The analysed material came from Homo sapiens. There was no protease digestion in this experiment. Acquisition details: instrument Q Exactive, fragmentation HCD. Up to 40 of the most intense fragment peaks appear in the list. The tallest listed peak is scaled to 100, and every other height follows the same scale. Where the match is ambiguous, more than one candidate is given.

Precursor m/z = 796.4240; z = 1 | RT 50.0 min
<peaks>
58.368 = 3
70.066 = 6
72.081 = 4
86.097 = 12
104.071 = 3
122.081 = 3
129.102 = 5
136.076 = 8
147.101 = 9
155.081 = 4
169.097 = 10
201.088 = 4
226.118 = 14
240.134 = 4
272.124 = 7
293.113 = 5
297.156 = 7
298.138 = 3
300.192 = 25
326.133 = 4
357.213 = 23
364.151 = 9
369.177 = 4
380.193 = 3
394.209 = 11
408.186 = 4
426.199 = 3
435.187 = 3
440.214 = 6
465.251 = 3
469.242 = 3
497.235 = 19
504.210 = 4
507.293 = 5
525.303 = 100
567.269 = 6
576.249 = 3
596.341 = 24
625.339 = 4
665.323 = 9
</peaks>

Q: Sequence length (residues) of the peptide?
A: It contains 9 residues.

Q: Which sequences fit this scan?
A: AEAPAGPAL
Estimated confidence: very strong

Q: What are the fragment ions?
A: y3 (300.192), y4 (357.213), y6 (525.303), y7 (596.341), b2 (201.088), b3 (272.124), b4 (369.177), b5 (440.214), b6 (497.235), b8 (665.323), a6 (469.242), internal GP (155.081), internal AP (169.097), internal PAG (226.118), internal APA (240.134), internal APAG (297.156), internal EAP (298.138), internal PAGPA (394.209), imm P (70.066), imm L/I (86.097)